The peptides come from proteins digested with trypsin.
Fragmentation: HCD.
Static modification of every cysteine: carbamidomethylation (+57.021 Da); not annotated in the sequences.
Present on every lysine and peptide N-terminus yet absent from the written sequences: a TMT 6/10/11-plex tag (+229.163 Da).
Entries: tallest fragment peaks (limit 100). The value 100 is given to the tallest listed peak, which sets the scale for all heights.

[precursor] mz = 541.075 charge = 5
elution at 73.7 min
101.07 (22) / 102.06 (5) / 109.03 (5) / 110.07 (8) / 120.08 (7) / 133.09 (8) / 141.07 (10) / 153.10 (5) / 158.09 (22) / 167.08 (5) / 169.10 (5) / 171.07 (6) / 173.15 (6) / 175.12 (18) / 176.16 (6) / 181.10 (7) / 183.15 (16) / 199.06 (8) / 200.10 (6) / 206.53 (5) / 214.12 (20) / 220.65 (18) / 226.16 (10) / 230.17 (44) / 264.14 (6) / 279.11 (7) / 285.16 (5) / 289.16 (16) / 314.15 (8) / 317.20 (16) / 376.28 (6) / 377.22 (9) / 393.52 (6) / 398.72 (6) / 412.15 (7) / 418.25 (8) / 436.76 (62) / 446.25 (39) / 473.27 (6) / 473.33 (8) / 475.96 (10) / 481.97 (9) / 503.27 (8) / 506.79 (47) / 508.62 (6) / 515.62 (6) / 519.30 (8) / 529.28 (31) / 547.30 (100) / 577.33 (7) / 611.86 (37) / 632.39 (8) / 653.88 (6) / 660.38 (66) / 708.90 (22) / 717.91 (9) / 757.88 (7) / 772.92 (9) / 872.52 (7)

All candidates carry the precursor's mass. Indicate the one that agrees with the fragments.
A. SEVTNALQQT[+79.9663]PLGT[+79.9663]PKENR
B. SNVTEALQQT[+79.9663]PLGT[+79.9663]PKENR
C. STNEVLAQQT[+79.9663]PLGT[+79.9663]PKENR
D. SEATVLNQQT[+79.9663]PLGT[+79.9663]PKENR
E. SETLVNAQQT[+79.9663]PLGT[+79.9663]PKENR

Answer: E

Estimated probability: 99%
Assigned peaks: 101.07 is imm Q; 102.06 is imm E; 158.09 is y1-NH3+; 175.12 is y1+; 200.10 is int AQ; 214.12 is int VN; 230.17 is tag ion; 285.16 is int VNA; 289.16 is y2+; 314.15 is int NAQ; 317.20 is b1+; 418.25 is a2+; 436.76 is y5++; 446.25 is b2+; 506.79 is y7-H3PO4++; 519.30 is a3+; 529.28 is b3-H2O+; 547.30 is b3+; 611.86 is y9-H3PO4++; 632.39 is a4+; 660.38 is b4+; 872.52 is y5+